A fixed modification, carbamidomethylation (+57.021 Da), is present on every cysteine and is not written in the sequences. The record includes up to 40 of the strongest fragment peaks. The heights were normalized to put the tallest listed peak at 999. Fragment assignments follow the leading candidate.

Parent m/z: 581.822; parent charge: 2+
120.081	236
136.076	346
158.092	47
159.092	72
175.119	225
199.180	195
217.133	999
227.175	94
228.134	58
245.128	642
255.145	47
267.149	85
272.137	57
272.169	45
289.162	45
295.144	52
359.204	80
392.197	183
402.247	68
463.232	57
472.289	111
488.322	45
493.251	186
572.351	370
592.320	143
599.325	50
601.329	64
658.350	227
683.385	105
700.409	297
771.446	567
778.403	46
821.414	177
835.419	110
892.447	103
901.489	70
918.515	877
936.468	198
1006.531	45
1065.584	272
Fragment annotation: {"175.119": "y1", "493.251": "y5", "592.320": "y6", "778.403": "y7", "835.419": "y8", "936.468": "y9", "227.175": "b2", "158.092": "y1-NH3", "199.180": "a2", "120.081": "immonium F", "159.092": "immonium W"}
Putative peptide: LLTGWVGGGFR - 99%
PTMs: none
Share of listed intensity explained: 20%
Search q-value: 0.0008
Order not shown by the fragments: G7-F10
Probably co-isolated: PFFAQGLLNR/2 at m/z 581.82, with b2 245.128, y2 289.162, b3 392.197, y3 402.247, b4 463.232, y5 572.351, y6 700.409, y7 771.446, y8 918.515, y9 1065.584

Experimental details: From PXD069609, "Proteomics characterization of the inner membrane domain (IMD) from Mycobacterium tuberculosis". The sample analysed here came from Mycobacterium tuberculosis TBR27. Membrane fractions pelleted, SDS-PAGE short run, in-gel trypsin digestion; nanoLC on C18 column, 150 min gradient, Q Exactive DDA, HCD. Recorded for this sample: material: inner membrane domain fraction; medium: Middlebrook 7H9 with OADC. Digest: trypsin. The spectra were recorded on Q Exactive.